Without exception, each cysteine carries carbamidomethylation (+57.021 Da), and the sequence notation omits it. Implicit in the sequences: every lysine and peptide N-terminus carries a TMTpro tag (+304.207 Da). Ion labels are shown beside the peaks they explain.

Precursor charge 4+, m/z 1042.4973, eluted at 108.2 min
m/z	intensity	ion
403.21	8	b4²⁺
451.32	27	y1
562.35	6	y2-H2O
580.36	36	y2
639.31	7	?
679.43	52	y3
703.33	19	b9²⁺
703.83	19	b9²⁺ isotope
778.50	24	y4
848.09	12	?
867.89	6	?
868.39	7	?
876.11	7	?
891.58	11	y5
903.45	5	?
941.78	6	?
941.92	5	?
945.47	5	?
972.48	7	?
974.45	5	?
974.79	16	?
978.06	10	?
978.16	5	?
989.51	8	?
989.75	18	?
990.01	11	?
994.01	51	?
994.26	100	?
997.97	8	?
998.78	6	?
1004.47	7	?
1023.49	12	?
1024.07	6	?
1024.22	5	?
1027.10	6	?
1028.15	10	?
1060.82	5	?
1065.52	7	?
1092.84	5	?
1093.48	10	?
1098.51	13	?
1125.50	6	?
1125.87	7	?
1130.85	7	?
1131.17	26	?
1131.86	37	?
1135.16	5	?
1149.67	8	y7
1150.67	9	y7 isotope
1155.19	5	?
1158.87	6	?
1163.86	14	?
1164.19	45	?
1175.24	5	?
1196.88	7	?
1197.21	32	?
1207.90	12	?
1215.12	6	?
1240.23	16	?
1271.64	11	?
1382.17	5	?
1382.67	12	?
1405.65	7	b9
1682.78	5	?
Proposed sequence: RDNDNVEEEPACFLKDT(+79.97)T(+79.97)DEELVVEK, good, 90%
Formula: C153[13C]21H281N37[15N]6O67P2S | Theoretical neutral mass: 4165.9626 Da | Precursor error: -0.6 ppm | Matched intensity: 26% | Cleavages seen: 8 of 25 | Species: Plasmodium falciparum | Observed mass: 4165.960 Da

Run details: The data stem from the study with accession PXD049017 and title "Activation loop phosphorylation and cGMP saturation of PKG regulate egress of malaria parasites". The sample was taken from Plasmodium falciparum 3D7. Recorded for this sample: strain: 3D7; material: schizonts; treatment: compound 2 for 2 h then washout for 15 min; extract: phosphopeptides (SMOAC TiO2 and Fe-NTA), high pH reversed-phase fraction; tmt mix: PKG-GFP control, pkg T695A and pkg T695E lines (rapamycin treated), 3 biological x 2 technical replicates; fraction: 4. Protein cleavage by trypsin. Acquisition details: instrument Orbitrap Eclipse, fragmentation CID.